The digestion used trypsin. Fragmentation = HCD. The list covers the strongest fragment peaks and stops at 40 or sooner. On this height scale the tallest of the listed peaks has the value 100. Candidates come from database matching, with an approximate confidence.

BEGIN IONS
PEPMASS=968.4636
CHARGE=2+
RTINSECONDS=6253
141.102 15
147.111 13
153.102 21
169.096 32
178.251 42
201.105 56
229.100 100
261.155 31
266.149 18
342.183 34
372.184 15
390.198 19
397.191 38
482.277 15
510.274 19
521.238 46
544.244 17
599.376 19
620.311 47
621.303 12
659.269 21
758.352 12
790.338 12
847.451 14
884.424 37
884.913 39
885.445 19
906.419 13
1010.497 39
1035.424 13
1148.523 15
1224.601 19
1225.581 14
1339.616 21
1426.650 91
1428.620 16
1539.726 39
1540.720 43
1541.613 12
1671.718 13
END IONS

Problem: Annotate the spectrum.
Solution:
  147.11 y1
  261.16 y2
  390.20 y3
  521.24 y4
  620.31 y5
  1010.50 y8
  1224.60 y10
  1339.62 y11
  1426.65 y12
  1539.73 y13
  884.42 y15++
  169.10 b2
  266.15 b3
  397.19 b4
  510.27 b5
  372.18 y3-H2O
  141.10 a2
  482.28 a5
  201.11 internal-PM-CO
  229.10 internal-PM
  342.18 internal-PMI
  544.24 internal-PMISD
  659.27 internal-PMISDD
  1540.72 y13 isotope

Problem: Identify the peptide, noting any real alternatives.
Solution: PAPMISDDVYNIVMENK
Probability correct: 99%
Competing matches: none